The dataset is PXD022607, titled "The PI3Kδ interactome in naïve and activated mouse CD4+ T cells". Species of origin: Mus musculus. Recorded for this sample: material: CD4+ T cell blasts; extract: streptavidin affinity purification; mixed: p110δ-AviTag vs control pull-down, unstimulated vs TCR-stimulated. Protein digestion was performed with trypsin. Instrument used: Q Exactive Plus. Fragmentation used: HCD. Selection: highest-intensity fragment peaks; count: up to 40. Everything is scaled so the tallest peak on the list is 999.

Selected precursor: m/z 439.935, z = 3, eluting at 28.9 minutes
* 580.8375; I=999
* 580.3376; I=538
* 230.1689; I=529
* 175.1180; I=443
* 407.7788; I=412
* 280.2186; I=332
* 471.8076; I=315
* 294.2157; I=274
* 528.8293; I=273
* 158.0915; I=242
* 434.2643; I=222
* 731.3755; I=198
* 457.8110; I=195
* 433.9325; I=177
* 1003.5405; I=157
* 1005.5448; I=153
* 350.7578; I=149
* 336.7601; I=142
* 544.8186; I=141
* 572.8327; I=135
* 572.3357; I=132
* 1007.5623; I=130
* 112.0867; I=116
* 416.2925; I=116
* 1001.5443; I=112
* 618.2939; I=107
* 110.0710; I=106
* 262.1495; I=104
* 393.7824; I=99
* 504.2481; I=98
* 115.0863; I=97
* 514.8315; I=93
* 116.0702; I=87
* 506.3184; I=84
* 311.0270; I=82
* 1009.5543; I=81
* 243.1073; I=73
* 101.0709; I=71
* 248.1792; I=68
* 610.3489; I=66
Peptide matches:
#1 [+229.1629]-K[+229.1629]LNQNSR - 99%
Molecular formula: C50[13C]8H102N16[15N]2O16
Explained intensity: 47%
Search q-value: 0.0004
Taxon: Mus musculus
Neutral mass: 1316.783 Da
Peak identities: 230.1689 cleaved tag; 175.1180 y1; 407.7788 b3²⁺; 471.8076 b4²⁺; 294.2157 b1²⁺; 528.8293 b5²⁺; 158.0915 y1-NH3; 434.2643 prec-NH3³⁺; 731.3755 y6; 433.9325 prec-H2O³⁺; 350.7578 b2²⁺; 112.0867 imm(R-NH3); 618.2939 y5; 262.1495 y2; 504.2481 y4; 101.0709 imm(Q)